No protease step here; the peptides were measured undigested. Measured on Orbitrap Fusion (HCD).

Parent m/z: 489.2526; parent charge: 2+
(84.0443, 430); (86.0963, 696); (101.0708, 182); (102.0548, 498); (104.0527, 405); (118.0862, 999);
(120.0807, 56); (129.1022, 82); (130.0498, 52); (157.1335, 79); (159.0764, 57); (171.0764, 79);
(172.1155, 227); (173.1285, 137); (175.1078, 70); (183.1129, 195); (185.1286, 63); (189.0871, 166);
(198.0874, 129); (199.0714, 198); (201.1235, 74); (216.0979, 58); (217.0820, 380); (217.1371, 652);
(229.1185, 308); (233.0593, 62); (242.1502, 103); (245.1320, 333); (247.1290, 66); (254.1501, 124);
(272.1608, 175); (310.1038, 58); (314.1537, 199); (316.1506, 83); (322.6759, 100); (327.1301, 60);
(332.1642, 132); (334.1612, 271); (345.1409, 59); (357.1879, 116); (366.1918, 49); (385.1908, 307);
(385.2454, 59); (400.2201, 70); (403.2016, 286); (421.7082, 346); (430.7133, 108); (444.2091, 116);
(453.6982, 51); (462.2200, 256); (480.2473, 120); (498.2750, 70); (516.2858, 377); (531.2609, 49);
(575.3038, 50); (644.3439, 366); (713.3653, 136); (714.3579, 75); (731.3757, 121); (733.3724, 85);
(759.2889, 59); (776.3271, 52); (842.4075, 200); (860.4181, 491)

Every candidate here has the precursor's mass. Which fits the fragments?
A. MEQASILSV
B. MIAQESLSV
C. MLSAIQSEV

MLSAIQSEV, option C. For the b and y ions, the match counts are 2 for A, 4 for B and 13 for C.

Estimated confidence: very high
Annotation: 84.04 is E-H2O immonium, 86.10 is L/I immonium, 101.07 is Q immonium, 102.05 is E immonium, 104.05 is M immonium, 118.09 is y1+, 157.13 is internal-AI-CO, 159.08 is internal-SA, 173.13 is internal-LS-CO, 183.11 is internal-LS-H2O, 185.13 is internal-AI, 189.09 is internal-SE-CO, 198.09 is internal-QS-H2O, 199.07 is internal-SE-H2O, 201.12 is internal-LS, 216.10 is internal-QS, 217.08 is internal-SE, 217.14 is a2+, 229.12 is y2-H2O+, 242.15 is internal-IQ, 245.13 is b2+, 247.13 is y2+, 254.15 is internal-LSA-H2O, 272.16 is internal-LSA, 314.15 is b3-H2O+, 316.15 is y3-H2O+, 327.13 is internal-QSE-H2O, 332.16 is b3+, 334.16 is y3+, 345.14 is internal-QSE, 385.19 is b4-H2O+, 385.25 is internal-LSAI, 400.22 is internal-SAIQ, 403.20 is b4+, 444.21 is y4-H2O+, 462.22 is y4+, 480.25 is parent-H2O++, 498.28 is b5-H2O+, 516.29 is b5+, 575.30 is y5+, 644.34 is b6+, 713.37 is b7-H2O+, 731.38 is b7+, 733.37 is y7+, 842.41 is b8-H2O+, 860.42 is b8+